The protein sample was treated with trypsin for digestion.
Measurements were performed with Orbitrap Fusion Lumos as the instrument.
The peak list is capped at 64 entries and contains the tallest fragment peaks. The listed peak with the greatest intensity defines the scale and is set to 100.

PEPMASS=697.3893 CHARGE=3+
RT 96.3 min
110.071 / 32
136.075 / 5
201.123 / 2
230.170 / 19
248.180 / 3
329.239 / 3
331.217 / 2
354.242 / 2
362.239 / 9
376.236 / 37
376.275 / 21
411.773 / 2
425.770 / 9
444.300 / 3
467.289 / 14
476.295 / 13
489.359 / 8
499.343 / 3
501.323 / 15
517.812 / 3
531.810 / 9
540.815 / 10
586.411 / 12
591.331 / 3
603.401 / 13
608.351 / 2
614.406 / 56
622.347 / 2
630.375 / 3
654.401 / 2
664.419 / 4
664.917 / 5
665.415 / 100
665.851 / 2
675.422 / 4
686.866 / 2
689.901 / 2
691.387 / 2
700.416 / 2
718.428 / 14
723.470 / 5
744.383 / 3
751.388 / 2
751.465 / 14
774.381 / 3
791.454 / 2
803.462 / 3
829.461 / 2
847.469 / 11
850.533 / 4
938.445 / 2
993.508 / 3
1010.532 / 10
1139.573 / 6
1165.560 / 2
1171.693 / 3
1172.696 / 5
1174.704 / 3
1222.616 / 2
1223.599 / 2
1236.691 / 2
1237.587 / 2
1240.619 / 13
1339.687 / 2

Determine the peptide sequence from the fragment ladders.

Precursor m/z 697.3893, charge 3+, neutral mass 2089.146 Da.

y series, read from the C-terminus, starting from water plus a proton (19.018):
y1 376.275: +357.257 = K(+229.16)
y2 489.359: +113.084 = L/I
y3 603.401: +114.042 = N
y4 718.428: +115.027 = D
y5 847.469: +129.041 = E
y6 1010.532: +163.063 = Y
y7 1139.573: +129.041 = E
y8 1240.619: +101.046 = T
y9 1339.687: +99.068 = V
Step from the last y ion to MH+: 750.47 = a gap of unknown composition

The b ladder begins at 1.007 (a proton) and is read from the N-terminus:
b1 331.217: +330.210 = T with the terminal +229.16
b2 444.300: +113.083 = L/I
b3 501.323: +57.023 = G
b4 614.406: +113.083 = L/I
b5 751.465: +137.059 = H
b6 850.533: +99.068 = V

The matching peptide is [TMT6plex]-TIGLHVTEYEDNLK[TMT6plex]; 2089.146 Da is its calculated mass. These steps cannot tell L from I.

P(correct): 0.99
Matched peaks: 614.406: b4 | 376.236: b5^2+ | 110.071: imm(H) | 376.275: y1 | 230.170: tag ion | 501.323: b3 | 467.289: b7-H2O^2+ | 751.465: b5 | 718.428: y4 | 476.295: b7^2+ | 603.401: y3 | 1240.619: y8 | 586.411: a4 | 847.469: y5 | 540.815: b8^2+ | 1010.532: y6 | 425.770: b6^2+ | 531.810: b8-H2O^2+ | 489.359: y2 | 1139.573: y7 | 136.075: imm(Y) | 723.470: a5 | 850.533: b6 | 744.383: b11^2+ | 444.300: b2 | 993.508: y6-NH3 | 686.866: b10^2+ | 829.461: y5-H2O | 1339.687: y9 | 691.387: precursor-H2O^3+ | 700.416: y4-H2O | 201.123: VT internal | 331.217: b1 | 1222.616: y8-H2O | 1223.599: y8-NH3 | 622.347: b9^2+